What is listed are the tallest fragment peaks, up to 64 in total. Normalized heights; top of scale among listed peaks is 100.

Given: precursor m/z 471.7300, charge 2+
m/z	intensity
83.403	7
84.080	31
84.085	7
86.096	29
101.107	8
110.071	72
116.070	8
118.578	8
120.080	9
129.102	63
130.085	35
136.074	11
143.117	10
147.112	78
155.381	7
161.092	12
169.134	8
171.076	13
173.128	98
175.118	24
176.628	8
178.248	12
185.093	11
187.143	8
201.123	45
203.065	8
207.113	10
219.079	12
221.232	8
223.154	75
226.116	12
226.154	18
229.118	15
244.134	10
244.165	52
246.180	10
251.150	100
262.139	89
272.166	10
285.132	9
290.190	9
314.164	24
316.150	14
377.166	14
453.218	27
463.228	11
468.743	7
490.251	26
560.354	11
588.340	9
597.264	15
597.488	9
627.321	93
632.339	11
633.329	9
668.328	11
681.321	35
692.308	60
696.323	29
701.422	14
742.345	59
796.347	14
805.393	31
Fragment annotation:
- 147.112: y1 +K
- 262.139: y2 +D
- 377.166: y3 +D
- 490.251: y4 +L
- 692.308: y6 +SD
- 805.393: y7 +L
- 251.150: b2 +HL
- 681.321: b6
- 796.347: b7 +D
- 129.102: y1-H2O
- 130.085: y1-NH3
- 223.154: a2
- 173.128: int. LS-CO
- 201.123: int. LS
- 203.065: int. SD
- 229.118: int. DL
- 316.150: int. LSD
- 84.080: imm K-NH3
- 86.096: imm L/I
- 101.107: imm K
- 110.071: imm H
Suggested sequence: HLSDLDDK
Confidence: 0.99
Molecular formula: C39H63N11O16
Calculated mass: 941.4454 Da
Intensity explained: 59%
Cleavages seen: 6 of 7
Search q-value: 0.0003
Observed mass: 941.445 Da
Residues whose order the peaks leave open: S3-D4

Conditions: Sample conditions: organism: Saccharomyces cerevisiae. The protease used was trypsin. The fragmentation method was HCD.